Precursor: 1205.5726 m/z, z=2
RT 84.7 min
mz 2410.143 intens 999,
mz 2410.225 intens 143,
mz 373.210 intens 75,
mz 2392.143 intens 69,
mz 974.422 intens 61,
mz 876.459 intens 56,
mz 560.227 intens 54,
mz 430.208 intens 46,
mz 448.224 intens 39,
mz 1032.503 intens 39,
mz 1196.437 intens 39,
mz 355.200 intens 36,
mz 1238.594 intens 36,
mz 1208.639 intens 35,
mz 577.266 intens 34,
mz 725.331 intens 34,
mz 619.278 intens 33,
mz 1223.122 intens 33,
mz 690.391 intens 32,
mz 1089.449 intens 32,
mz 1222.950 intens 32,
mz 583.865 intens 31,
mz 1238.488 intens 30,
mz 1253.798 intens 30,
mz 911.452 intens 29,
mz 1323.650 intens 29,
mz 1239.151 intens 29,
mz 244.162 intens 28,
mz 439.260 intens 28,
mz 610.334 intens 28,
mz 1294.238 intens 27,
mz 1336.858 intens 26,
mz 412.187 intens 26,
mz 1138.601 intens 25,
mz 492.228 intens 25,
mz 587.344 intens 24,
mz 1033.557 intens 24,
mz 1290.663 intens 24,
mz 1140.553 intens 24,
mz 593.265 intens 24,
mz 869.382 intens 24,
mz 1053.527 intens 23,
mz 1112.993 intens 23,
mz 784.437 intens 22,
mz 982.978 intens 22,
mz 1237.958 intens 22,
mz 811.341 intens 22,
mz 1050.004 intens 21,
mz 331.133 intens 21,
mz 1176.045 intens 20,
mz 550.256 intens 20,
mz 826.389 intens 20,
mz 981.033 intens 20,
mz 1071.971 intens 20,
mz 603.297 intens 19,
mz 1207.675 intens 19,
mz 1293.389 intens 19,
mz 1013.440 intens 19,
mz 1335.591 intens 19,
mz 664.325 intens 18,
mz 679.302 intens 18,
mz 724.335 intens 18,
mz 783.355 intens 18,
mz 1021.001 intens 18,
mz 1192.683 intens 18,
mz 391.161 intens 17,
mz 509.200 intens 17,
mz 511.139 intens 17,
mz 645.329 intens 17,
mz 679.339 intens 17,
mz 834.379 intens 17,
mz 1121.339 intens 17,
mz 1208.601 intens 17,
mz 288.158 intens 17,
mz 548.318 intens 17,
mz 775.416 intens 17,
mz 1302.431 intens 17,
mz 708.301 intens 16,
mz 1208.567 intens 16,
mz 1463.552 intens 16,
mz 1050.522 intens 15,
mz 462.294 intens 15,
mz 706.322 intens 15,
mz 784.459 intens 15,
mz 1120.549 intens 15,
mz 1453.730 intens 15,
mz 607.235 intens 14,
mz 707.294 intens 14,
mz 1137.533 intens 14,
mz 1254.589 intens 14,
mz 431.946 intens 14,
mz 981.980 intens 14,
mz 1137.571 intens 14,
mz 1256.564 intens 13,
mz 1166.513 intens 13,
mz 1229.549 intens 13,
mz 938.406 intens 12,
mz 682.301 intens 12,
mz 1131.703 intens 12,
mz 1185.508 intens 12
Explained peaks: 244.162 (y2), 373.210 (y3), 587.344 (y5), 775.416 (y7), 876.459 (y8), 1137.571 (y10), 1208.601 (y11), 981.980 (y17++), 448.224 (b4), 577.266 (b5), 724.335 (b6), 974.422 (b8), 1089.449 (b9), 355.200 (y3-H2O), 1120.549 (y10-NH3), 430.208 (b4-H2O), 560.227 (b5-NH3), 706.322 (b6-H2O), 707.294 (b6-NH3), 1185.508 (b10-NH3), 1256.564 (b11-NH3), 2410.143 (parent)
Best candidate: NFSVEFSYDLANFTSTTLEPK
Estimated confidence: fair, 80%
Also possible: NFSVEFSYDLANFTSTTIEPK (speculative, 15%)
Mass alone cannot separate the I and L versions.
Neutral mass: 2409.131 Da

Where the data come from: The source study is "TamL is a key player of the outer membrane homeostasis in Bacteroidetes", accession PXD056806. The biological material was derived from Flavobacterium johnsoniae. Cleavage enzyme: trypsin. MS used: timsTOF Pro.